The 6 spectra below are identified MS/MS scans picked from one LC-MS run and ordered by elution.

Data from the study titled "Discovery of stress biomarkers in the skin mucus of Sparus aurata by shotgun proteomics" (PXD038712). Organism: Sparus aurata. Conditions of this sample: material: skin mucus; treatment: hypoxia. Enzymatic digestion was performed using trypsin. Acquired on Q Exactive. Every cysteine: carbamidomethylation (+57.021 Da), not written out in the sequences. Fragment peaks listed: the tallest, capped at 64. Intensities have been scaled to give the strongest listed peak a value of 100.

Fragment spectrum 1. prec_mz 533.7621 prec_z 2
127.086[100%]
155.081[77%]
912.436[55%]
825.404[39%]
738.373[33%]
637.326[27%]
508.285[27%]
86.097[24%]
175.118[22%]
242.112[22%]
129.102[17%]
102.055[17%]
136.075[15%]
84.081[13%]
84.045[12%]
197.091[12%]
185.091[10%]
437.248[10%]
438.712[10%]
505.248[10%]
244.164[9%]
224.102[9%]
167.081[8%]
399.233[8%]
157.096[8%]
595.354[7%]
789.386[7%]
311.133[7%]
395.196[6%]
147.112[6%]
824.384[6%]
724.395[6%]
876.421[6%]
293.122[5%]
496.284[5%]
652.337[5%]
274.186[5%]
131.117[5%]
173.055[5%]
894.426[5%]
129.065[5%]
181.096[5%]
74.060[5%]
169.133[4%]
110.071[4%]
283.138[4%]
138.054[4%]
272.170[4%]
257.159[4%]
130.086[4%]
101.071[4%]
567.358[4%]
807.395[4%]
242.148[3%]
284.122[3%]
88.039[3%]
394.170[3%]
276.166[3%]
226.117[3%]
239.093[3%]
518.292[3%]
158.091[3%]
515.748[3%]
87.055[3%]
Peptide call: GPSSTEAYVR
ID confidence: confident, 99%
Mods: none
Explained intensity: 70%
Protein match: Phosphoinositide phospholipase C (PLCD1, A0A671YCM3)
Protein positions: 342-351
Residues whose order the peaks leave open: none
Marked peaks: 127.086 -> a2, 155.081 -> b2, 912.436 -> y8, 825.404 -> y7, 738.373 -> y6, 637.326 -> y5, 508.285 -> y4, 175.118 -> y1, 242.112 -> b3, 102.055 -> imm. E, 136.075 -> imm. Y, 84.045 -> imm. E-H2O, 185.091 -> int. PS, 437.248 -> y3, 505.248 -> y9 2+, 224.102 -> b3-H2O, 167.081 -> int. PS-H2O, 157.096 -> int. PS-CO, 311.133 -> b4-H2O, 274.186 -> y2, 894.426 -> y8-H2O, 74.060 -> imm. T, 257.159 -> y2-NH3, 807.395 -> y7-H2O, 158.091 -> y1-NH3

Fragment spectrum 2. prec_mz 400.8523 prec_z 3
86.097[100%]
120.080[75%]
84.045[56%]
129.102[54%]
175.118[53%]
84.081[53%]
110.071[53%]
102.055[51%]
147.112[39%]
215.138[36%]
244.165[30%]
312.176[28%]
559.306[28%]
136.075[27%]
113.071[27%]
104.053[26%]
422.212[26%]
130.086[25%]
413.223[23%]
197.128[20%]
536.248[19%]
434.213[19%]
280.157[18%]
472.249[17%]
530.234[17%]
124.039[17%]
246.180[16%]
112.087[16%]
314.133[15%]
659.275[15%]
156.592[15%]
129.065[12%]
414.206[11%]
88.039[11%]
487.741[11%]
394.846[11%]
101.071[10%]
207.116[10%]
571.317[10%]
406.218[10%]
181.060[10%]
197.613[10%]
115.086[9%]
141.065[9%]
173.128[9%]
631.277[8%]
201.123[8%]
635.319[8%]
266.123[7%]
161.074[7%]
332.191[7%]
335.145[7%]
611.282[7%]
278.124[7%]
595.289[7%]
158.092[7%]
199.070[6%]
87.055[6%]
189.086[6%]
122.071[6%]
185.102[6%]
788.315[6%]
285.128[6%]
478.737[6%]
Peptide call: [Gln->pyro-Glu]-QDFREETHR
ID confidence: confident, 99%
Mods: cyclisation to pyroglutamate on the N-terminus
Explained intensity: 40%
Protein match: Pyridoxal-dependent decarboxylase domain-containing protein 1 (PDXDC1, A0A671V460)
Protein positions: 486-494
Residues whose order the peaks leave open: Q1-D2
Marked peaks: 120.080 -> imm. F, 84.045 -> a1, 175.118 -> y1, 110.071 -> imm. H, 102.055 -> imm. E, 312.176 -> y2, 413.223 -> y3, 536.248 -> y8-H2O 2+, 530.234 -> b4, 112.087 -> imm. R-NH3, 659.275 -> b5, 156.592 -> y2 2+, 414.206 -> y6 2+, 88.039 -> imm. D, 487.741 -> y7 2+, 394.846 -> precursor-H2O 3+, 101.071 -> imm. Q, 207.116 -> y3 2+, 631.277 -> a5, 158.092 -> y1-NH3, 199.070 -> a2, 788.315 -> b6, 478.737 -> y7-H2O 2+

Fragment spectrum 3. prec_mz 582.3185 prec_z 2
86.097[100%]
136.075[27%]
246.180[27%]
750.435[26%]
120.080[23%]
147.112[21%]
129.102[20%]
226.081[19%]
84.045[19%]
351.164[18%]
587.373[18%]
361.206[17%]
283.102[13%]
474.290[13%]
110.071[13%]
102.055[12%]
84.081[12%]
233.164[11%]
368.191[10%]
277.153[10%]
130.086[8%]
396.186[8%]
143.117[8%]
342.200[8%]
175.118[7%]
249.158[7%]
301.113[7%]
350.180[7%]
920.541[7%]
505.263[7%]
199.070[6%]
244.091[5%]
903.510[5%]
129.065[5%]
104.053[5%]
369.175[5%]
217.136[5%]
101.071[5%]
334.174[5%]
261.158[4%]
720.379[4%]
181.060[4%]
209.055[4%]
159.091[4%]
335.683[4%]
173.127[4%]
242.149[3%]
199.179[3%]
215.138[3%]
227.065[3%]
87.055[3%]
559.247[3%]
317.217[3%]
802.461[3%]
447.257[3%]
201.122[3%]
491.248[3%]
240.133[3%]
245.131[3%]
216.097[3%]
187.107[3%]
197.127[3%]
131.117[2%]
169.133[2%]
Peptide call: ENGLYLIDVK
ID confidence: confident, 99%
Mods: none
Explained intensity: 69%
Protein match: Filamin A (flna, A0A671TIY6)
Protein positions: 2349-2358
Residues whose order the peaks leave open: E1-N2
Marked peaks: 86.097 -> imm. L/I, 136.075 -> imm. Y, 246.180 -> y2, 750.435 -> y6, 147.112 -> y1, 129.102 -> y1-H2O, 226.081 -> b2-H2O, 84.045 -> imm. E-H2O, 587.373 -> y5, 361.206 -> y3, 283.102 -> b3-H2O, 474.290 -> y4, 102.055 -> a1, 84.081 -> imm. K-NH3, 277.153 -> int. LY, 130.086 -> y1-NH3, 396.186 -> b4-H2O, 342.200 -> int. LID, 249.158 -> int. LY-CO, 301.113 -> b3, 920.541 -> y8, 505.263 -> int. YLID, 244.091 -> b2, 903.510 -> y8-NH3, 334.174 -> int. GLY, 227.065 -> b2-NH3, 87.055 -> imm. N, 559.247 -> b5-H2O, 447.257 -> int. GLYL, 216.097 -> a2

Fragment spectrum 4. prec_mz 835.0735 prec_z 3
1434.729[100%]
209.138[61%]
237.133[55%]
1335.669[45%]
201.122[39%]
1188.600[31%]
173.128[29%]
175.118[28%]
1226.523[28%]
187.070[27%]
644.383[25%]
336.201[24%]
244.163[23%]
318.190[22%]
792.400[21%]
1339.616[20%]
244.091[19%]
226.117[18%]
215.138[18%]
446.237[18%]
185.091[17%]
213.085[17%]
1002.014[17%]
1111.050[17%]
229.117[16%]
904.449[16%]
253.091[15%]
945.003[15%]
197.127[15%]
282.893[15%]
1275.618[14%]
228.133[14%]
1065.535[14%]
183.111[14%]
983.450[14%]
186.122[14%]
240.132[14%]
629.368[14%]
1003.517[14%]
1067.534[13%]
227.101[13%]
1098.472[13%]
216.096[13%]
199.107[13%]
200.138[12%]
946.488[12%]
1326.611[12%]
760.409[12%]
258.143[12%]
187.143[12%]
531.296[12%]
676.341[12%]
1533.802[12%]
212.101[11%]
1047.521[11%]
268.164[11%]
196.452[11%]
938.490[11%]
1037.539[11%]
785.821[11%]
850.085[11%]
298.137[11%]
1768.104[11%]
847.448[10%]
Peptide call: RFPYVEVSSVLGADSSYDNNRK
ID confidence: fairly confident, 90%
Mods: none
Explained intensity: 13%
Protein match: UDP-glucose ceramide glucosyltransferase-like 1 (UGGT1, A0A671YMB6)
Protein positions: 587-608
Residues whose order the peaks leave open: R1-E6, G12-A13, S15-D18, N19-K22
Marked peaks: 1226.523 -> y11, 792.400 -> b6, 1339.616 -> y12, 446.237 -> b7 2+, 1065.535 -> b9, 983.450 -> y8, 1098.472 -> y9, 531.296 -> y4, 1047.521 -> b9-H2O, 1037.539 -> a9

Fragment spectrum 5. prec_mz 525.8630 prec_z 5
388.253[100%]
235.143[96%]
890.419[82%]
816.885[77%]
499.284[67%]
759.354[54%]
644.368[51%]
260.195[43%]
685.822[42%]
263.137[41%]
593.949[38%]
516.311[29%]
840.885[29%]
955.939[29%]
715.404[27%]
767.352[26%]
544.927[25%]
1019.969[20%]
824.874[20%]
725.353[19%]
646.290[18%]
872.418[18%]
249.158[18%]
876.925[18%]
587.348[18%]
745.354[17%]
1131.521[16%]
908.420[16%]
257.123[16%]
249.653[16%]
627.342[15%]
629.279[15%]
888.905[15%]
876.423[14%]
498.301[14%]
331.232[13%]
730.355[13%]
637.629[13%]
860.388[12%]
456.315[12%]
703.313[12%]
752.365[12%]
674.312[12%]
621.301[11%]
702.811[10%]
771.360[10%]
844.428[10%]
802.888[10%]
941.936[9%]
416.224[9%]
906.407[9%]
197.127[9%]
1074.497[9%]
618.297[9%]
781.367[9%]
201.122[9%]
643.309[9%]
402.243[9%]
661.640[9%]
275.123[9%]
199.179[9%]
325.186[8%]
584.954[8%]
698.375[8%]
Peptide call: VYLEEHHPDRVQEFMAGAQGALK
ID confidence: confident, 99%
Mods: none
Explained intensity: 60%
Protein match: Translationally-controlled tumor protein homolog (TPT1, A0A671WRH3)
Protein positions: 99-121
Residues whose order the peaks leave open: V1-Y2, L3-H6, P8-Q12, L22-K23
Marked peaks: 388.253 -> y4, 235.143 -> a2, 890.419 -> b14 2+, 816.885 -> b13 2+, 499.284 -> y5-NH3, 644.368 -> y7, 260.195 -> y2, 263.137 -> b2, 593.949 -> b14 3+, 516.311 -> y5, 955.939 -> b15 2+, 715.404 -> y8, 544.927 -> b13 3+, 1019.969 -> b17 2+, 725.353 -> int. PDRVQE, 587.348 -> y6, 908.420 -> b7, 257.123 -> int. GAQ, 627.342 -> y7-NH3, 331.232 -> y3, 637.629 -> b15 3+, 752.365 -> b12 2+, 771.360 -> b6, 275.123 -> int. HH, 698.375 -> y8-NH3

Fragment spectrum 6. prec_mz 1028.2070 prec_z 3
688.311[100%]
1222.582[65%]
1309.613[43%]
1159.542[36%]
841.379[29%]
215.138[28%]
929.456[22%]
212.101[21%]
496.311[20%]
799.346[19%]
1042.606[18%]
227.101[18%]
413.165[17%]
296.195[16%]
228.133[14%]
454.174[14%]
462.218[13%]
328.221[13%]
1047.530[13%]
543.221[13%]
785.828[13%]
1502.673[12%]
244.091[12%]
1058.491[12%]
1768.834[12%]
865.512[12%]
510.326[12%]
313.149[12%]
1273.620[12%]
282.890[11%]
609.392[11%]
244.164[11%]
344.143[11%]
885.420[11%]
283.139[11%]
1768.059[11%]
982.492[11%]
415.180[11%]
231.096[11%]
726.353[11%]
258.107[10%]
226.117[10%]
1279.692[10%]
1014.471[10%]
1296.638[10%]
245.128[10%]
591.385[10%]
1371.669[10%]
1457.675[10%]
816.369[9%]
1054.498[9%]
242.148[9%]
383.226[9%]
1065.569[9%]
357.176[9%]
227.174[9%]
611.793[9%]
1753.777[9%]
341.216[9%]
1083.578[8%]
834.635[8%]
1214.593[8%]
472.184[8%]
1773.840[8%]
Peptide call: IAKPEVNLMSLLSALDDITELQPEADEK
ID confidence: fairly confident, 90%
Mods: none
Explained intensity: 33%
Protein match: SKI2 subunit of superkiller complex (SKIC2, A0A671WY58)
Protein positions: 209-236
Residues whose order the peaks leave open: I1-L8, M9-S10, S13-L15, D16-I18, P23-E24, A25-K28
Marked peaks: 688.311 -> y6, 1159.542 -> y10, 929.456 -> y8, 799.346 -> y7-NH3, 413.165 -> int. PEAD, 296.195 -> b3-NH3, 462.218 -> y4, 1502.673 -> y13, 1058.491 -> y9, 865.512 -> b8, 344.143 -> int. LDD, 415.180 -> int. ALDD, 816.369 -> y7, 1065.569 -> b10-H2O, 1083.578 -> b10, 1214.593 -> y22-NH3 2+, 1773.840 -> y16